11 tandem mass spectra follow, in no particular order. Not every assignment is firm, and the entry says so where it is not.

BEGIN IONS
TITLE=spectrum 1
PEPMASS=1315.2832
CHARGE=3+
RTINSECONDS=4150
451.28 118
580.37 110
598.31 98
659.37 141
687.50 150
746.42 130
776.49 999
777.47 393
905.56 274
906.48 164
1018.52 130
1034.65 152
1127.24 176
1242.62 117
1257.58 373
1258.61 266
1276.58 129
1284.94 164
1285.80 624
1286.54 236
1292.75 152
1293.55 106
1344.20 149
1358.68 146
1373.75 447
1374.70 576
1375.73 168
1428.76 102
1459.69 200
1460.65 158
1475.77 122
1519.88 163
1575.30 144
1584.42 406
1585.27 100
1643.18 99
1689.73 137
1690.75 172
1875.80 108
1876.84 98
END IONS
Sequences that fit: {"(tmtpro)-GPAESPDEGITTTEGEGEC(triox)EQTPEELEPVEK(tmtpro)": 0.80}
Observed mass: 3942.828 Da
Annotation: 451.28: y1, 580.37: y2, 659.37: b4, 687.50: y9 2+, 746.42: b5, 776.49: y4, 777.47: y4 M+1, 905.56: y5, 906.48: y5 M+1, 1018.52: y6, 1257.58: b10, 1258.61: b10 M+1, 1276.58: y8, 1285.80: b22 2+, 1344.20: y21 2+, 1358.68: b11, 1373.75: y9, 1459.69: b12, 1460.65: b12 M+1, 1584.42: b27 2+, 1643.18: y27 2+, 1689.73: b14, 1690.75: b14 M+1, 1875.80: b16, 1876.84: b16 M+1

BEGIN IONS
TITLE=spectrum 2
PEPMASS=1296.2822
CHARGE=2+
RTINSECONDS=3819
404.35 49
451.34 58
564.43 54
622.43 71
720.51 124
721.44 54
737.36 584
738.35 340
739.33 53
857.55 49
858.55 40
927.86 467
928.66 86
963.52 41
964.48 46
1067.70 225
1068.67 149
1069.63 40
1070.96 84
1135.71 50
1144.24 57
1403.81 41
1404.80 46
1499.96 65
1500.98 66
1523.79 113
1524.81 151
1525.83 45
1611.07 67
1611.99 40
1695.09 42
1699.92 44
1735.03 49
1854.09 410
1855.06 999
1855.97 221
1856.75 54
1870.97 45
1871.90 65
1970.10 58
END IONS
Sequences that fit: {"(tmtpro)-VAFDPEQK(tmtpro)PLHGVLK(tmtpro) picked at isotope +1": 0.95}
Mods: a TMTpro tag on the N-terminus, a TMTpro tag on K8 and a TMTpro tag on K15
Elemental formula: C102[13C]21H199N23[15N]6O30
Observed mass: 2590.550 Da (M+1 peak)
Annotation: 404.35: b1, 451.34: y1, 564.43: y2, 622.43: b3, 720.51: y4, 721.44: y4 M+1, 737.36: b4, 738.35: b4 M+1, 857.55: y5, 927.86: y11 2+, 963.52: b6, 964.48: b12 2+, 1067.70: y7, 1068.67: y7 M+1, 1070.96: b14 2+, 1499.96: y8, 1500.98: y8 M+1, 1523.79: b8, 1611.07: y9-NH3, 1611.99: y9-NH3 M+1, 1854.09: y11, 1870.97: b11

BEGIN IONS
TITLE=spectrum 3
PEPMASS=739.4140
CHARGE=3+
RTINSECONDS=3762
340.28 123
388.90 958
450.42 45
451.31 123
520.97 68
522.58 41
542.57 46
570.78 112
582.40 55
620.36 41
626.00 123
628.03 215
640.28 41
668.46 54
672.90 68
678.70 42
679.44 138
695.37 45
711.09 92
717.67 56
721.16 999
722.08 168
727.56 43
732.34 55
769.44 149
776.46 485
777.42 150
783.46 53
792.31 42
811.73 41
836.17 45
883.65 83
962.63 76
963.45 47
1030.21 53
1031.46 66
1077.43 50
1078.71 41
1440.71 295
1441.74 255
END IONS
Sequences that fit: {"(tmtpro)-HLLN(deam)GSLVDGEPPMK(tmtpro)": 0.95}
Mods: a TMTpro tag on the N-terminus, deamidation on N4 and a TMTpro tag on K15
Elemental formula: C86[13C]14H164N20[15N]4O29S
Observed mass: 2215.220 Da
Annotation: 340.28: y3 2+, 388.90: y4 2+, 451.31: y1, 520.97: b7 2+, 570.78: b8 2+, 582.40: y2, 628.03: b9 2+, 668.46: b3, 679.44: y3, 717.67: y11 2+, 721.16: b11 2+, 769.44: b12 2+, 776.46: y4, 777.42: y4 M+1, 783.46: b4, 883.65: b14 2+, 962.63: y6, 963.45: y6 M+1, 1077.43: y7, 1440.71: b11, 1441.74: b11 M+1

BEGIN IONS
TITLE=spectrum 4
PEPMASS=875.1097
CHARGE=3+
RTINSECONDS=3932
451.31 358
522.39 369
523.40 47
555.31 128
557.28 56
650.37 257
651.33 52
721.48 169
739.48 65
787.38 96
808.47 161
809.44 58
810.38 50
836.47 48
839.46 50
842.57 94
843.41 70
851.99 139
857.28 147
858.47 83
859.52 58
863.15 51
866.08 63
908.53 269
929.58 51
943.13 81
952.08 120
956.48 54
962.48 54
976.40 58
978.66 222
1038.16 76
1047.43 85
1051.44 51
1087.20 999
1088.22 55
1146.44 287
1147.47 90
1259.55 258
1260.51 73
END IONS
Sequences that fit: {"(tmtpro)-SNSS(ph)SEAVLGQEELSAQAK(tmtpro)": 0.30, "(tmtpro)-SNS(ph)SSEAVLGQEELSAQAK(tmtpro)": 0.30, "(tmtpro)-SNSSS(ph)EAVLGQEELSAQAK(tmtpro)": 0.25, "(tmtpro)-S(ph)NSSSEAVLGQEELSAQAK(tmtpro)": 0.10}
The peaks do not settle the modification site.
Observed mass: 2622.307 Da
Annotation (first sequence): 451.31: y1, 522.39: y2, 523.40: y2 M+1, 650.37: y3, 651.33: y3 M+1, 721.48: y4, 739.48: y11 2+, 787.38: b12 2+, 808.47: y5, 809.44: y5 M+1, 842.57: precursor-H3PO4 3+, 851.99: b13 2+, 908.53: b14 2+, 943.13: b15-H2O 2+, 952.08: b15 2+, 976.40: b6, 978.66: b16-H2O 2+, 1038.16: b18-H3PO4 2+, 1047.43: b7, 1051.44: b17 2+, 1087.20: b18 2+, 1146.44: b8, 1147.47: b8 M+1, 1259.55: b9, 1260.51: b9 M+1

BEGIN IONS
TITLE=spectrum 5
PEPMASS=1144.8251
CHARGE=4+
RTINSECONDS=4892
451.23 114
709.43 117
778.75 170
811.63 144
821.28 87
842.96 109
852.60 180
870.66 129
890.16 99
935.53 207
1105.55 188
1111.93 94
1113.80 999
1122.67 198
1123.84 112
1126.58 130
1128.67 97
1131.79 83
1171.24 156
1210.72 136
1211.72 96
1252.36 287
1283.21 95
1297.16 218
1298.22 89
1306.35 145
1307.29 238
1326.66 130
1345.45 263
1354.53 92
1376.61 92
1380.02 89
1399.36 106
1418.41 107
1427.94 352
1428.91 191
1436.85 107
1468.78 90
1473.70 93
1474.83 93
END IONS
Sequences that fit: {"(tmtpro)-SLSFTTM(ox)QEQTFGGEEEEQIIEENK(tmtpro)NEIEEK(tmtpro) picked at isotope +1": 0.90}
Mods: a TMTpro tag on the N-terminus, oxidation on M7, a TMTpro tag on K25 and a TMTpro tag on K31
Elemental formula: C178[13C]21H315N41[15N]6O72S
Observed mass: 4575.271 Da (M+1 peak)
Annotation: 451.23: y1, 709.43: y3, 935.53: y10 2+, 1111.93: b17 2+, 1297.16: b20 2+ or y16-H2O 2+, 1306.35: y16 2+, 1345.45: b9, 1399.36: y18 2+, 1418.41: b22 2+, 1427.94: y19 2+, 1473.70: b10, 1474.83: b10 M+1

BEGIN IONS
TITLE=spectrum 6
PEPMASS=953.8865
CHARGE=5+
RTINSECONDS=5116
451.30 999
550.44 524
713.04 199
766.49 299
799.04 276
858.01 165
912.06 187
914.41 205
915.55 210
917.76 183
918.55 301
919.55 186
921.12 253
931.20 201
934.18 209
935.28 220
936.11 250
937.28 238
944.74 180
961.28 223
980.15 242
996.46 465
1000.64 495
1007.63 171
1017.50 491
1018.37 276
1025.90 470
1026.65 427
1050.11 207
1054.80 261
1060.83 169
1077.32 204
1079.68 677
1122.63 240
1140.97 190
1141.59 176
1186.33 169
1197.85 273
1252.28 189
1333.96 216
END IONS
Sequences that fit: {"(tmtpro)-EDISEK(tmtpro)NPSEVTLTEIQQTEGLEEQGMENMSEVK(tmtpro) picked at isotope +1": 0.80, "(tmtpro)-EDISEK(tmtpro)N(deam)PSEVTLTEIQQTEGLEEQGMENMSEVK(tmtpro)": 0.05}
Either deamidation, or the instrument picked a heavier isotope.
Observed mass: 4764.396 Da (M+1 peak)
Annotation (first sequence): 451.30: y1, 550.44: y2, 713.04: b7 2+, 766.49: y4, 858.01: y12 2+, 914.41: y13 2+, 1007.63: y15 2+, 1025.90: b13 2+, 1186.33: y18 2+, 1197.85: b16 2+

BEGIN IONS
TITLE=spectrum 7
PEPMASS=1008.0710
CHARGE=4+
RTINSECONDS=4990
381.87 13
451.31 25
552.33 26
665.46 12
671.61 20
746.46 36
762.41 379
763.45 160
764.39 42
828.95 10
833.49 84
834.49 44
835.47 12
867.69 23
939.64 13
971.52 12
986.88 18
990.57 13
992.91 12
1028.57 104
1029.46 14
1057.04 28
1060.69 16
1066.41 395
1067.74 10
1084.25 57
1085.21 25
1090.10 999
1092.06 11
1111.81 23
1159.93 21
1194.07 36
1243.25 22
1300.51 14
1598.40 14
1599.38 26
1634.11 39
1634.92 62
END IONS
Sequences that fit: {"(tmtpro)-SK(tmtpro)DIEVLEGK(tmtpro)PIYVDC(mmts)YGNLAPLTK(tmtpro) picked at isotope +1": 0.99}
Mods: a TMTpro tag on the N-terminus, a TMTpro tag on K2, a TMTpro tag on K10, methylthio (MMTS) blocking on C16 and a TMTpro tag on K25
Elemental formula: C158[13C]28H303N33[15N]8O51S2
Observed mass: 4028.255 Da (M+1 peak)
Annotation: 451.31: y1, 552.33: y2, 665.46: y3, 762.41: y4, 763.45: y4 M+1, 833.49: y5, 834.49: y5 M+1, 939.64: b3, 1028.57: b19 3+, 1066.41: b20 3+, 1111.81: b12 2+, 1159.93: b23 3+, 1634.11: b21 2+

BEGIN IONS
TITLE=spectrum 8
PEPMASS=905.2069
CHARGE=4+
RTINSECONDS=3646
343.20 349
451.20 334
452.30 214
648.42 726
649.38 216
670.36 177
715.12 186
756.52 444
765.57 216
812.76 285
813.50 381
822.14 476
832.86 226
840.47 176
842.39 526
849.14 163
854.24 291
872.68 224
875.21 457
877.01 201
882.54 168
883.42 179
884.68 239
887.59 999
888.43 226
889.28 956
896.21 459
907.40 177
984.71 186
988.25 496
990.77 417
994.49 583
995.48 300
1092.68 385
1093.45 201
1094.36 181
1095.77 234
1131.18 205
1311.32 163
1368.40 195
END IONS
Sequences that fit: {"(tmtpro)-FPVPHN(deam)GSSEATLPAQM(ox)STLHVSPPPSADPAR picked at isotope +1": 0.80}
Observed mass: 3616.798 Da (M+1 peak)
Annotation: 343.20: y3, 648.42: b3, 649.38: b3 M+1, 715.12: b11 2+, 765.57: b12 2+, 822.14: b13 2+, 842.39: b21 3+, 875.21: b22 3+, 882.54: b5, 907.40: y9, 988.25: y19 2+, 990.77: y29 3+, 994.49: y10, 995.48: y10 M+1, 1368.40: y27 2+

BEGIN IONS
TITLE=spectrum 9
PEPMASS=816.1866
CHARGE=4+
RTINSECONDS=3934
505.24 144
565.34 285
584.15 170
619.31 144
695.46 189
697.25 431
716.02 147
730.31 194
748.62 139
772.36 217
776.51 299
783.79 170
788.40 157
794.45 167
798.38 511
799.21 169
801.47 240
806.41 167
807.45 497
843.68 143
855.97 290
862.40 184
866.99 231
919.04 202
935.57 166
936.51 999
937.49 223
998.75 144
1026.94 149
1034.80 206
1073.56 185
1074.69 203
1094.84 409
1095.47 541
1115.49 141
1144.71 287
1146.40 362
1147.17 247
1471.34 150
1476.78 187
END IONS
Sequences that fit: {"(tmtpro)-EQGLEVLPEHDPIRDQSWYVNK(tmtpro) picked at isotope +1": 0.55}
Observed mass: 3260.717 Da (M+1 peak)
Annotation: 565.34: y2, 619.31: b3, 730.31: y15 3+, 776.51: b11 2+, 855.97: y11 2+, 1073.56: b7, 1094.84: y15 2+

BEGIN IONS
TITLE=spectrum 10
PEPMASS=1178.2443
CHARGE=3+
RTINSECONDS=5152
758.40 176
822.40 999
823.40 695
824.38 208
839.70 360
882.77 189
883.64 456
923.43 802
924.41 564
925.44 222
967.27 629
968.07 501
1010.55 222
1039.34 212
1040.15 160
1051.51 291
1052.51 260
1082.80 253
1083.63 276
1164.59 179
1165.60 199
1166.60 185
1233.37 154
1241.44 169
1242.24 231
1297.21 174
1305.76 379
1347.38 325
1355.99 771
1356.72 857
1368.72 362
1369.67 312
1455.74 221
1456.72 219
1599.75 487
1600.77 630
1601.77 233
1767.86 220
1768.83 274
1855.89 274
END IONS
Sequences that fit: {"(tmtpro)-VASSSSGNNFLSGSPASPMGDILQTPQFQM(ox)R picked at isotope +1": 0.75, "(tmtpro)-VASSSSGNN(deam)FLSGSPASPMGDILQTPQFQM(ox)R": 0.05, "(tmtpro)-VASSSSGN(deam)NFLSGSPASPMGDILQTPQFQM(ox)R": 0.05}
Observed mass: 3531.711 Da (M+1 peak)
Annotation (first sequence): 822.40: y6, 839.70: y14 2+ or b15-H2O 2+, 882.77: y15 2+, 923.43: y7, 924.41: y7 M+1, 967.27: y17 2+, 1010.55: y18 2+, 1039.34: y19 2+, 1051.51: y8, 1082.80: y20 2+, 1164.59: y9, 1241.44: b23 2+, 1355.99: b25 2+, 1368.72: b11, 1369.67: b11 M+1, 1455.74: b12, 1456.72: b12 M+1, 1599.75: b14, 1767.86: b16, 1768.83: b16 M+1

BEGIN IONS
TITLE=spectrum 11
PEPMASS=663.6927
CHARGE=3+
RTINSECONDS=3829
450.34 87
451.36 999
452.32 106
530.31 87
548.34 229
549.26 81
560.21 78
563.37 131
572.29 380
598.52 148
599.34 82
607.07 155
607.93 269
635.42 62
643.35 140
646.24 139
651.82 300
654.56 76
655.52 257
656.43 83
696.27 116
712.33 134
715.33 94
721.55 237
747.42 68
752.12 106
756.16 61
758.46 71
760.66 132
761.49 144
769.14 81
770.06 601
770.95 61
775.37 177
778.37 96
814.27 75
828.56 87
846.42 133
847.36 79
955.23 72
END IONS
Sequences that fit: {"VYATILNAGTNTDGFK(tmtpro)": 0.99}
Mods: a TMTpro tag on K16
Elemental formula: C83[13C]7H142N20[15N]2O28
Observed mass: 1988.056 Da
Annotation: 451.36: y1, 530.31: b5-H2O, 548.34: b5, 549.26: b5 M+1, 572.29: y8 2+, 598.52: y2, 607.93: y9 2+, 643.35: b6-H2O, 655.52: y3, 656.43: y3 M+1, 696.27: b14 2+, 721.55: y11 2+, 747.42: a7, 758.46: b7-NH3, 770.06: b15 2+, 775.37: b7, 778.37: y12 2+, 828.56: y13 2+ or b8-H2O, 846.42: b8, 847.36: b8 M+1

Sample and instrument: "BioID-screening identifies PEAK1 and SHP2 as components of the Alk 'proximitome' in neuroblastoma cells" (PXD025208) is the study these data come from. The sample was obtained from Homo sapiens. The protein sample was treated with trypsin for digestion. For these measurements the instrument was Orbitrap Fusion Lumos and fragmentation was done by CID. The fragment scans are low resolution (about ±0.5 m/z).